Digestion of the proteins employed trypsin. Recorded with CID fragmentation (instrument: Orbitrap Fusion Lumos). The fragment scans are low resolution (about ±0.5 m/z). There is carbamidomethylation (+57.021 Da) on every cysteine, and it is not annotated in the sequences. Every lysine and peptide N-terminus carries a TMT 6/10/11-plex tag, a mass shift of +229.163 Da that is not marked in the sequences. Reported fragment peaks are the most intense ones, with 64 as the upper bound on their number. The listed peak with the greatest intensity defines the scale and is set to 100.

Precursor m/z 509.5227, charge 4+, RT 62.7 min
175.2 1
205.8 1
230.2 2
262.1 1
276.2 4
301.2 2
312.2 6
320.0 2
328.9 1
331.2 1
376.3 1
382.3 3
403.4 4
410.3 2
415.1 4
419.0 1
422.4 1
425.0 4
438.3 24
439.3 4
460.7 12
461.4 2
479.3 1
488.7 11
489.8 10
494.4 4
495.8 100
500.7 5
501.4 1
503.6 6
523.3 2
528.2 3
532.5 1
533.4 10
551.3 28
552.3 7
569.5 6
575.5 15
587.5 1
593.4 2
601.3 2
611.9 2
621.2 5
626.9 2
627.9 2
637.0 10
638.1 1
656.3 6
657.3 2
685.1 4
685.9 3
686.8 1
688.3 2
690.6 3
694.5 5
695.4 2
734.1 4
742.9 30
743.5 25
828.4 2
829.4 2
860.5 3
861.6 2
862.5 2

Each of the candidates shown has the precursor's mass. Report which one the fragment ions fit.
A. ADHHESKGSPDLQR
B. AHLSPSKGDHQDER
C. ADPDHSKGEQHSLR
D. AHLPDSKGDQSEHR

D
The b and y ion matches total 8 for A, 12 for B, 5 for C and 28 for D.

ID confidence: 0.99
Annotation:
b3++	276.2
b1	301.2
y2	312.2
b5++	382.3
b2	438.3
b2 iso1	439.3
b9+++	460.7
y11+++	495.8
y4	528.2
b3-H2O or y12+++	533.4
b3	551.3
b3 iso1	552.3
b12+++	575.5
y9++	637.0
y5	656.3
y5 iso1	657.3
b9++	690.6
y10++	694.5
y11++	742.9